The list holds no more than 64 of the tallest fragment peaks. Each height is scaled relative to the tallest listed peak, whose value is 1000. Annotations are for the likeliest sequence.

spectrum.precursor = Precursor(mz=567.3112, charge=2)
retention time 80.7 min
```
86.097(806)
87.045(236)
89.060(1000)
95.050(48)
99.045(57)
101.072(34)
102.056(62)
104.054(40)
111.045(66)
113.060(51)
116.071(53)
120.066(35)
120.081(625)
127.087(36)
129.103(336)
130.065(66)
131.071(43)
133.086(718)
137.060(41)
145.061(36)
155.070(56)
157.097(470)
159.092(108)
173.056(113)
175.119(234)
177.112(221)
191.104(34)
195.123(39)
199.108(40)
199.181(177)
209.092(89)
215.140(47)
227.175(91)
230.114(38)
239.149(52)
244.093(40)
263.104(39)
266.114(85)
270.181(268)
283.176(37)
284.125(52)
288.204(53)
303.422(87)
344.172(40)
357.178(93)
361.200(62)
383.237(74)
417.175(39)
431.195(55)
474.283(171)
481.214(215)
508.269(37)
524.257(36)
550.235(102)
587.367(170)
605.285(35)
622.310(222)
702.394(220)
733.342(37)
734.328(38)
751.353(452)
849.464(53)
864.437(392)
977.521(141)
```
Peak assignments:
ion	m/z
y1	175.119
y2	361.200
y3	508.269
y4	622.310
y5	751.353
y6	864.437
y7	977.521
b1	157.097
b2	270.181
y2-17	344.172
y4-17	605.285
y5-18	733.342
y5-17	734.328
a1	129.103
LI-28 internal	199.181
LI internal	227.175
EN internal	244.093
IEN internal	357.178
Imm-L/I	86.097
Imm-E	102.056
Imm-F	120.081
Imm-W	159.092
Top hit: [Carbamyl]-LLIENFWR [strong]
Modifications: carbamylation on the N-terminus
Theoretical neutral mass: 1132.6029 Da
Precursor mass error: +4.3 ppm
Intensity explained: 50%
From protein: Threonine--tRNA ligase (thrS, A0A0S4KV23)
Protein's organism: Candidatus Nitrospira
Observed mass: 1132.608 Da

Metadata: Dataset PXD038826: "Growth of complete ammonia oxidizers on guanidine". Sample from Candidatus Nitrospira inopinata. Proteins were proteolysed with trypsin. Tandem mass spectra were obtained on Q Exactive HF by means of HCD fragmentation.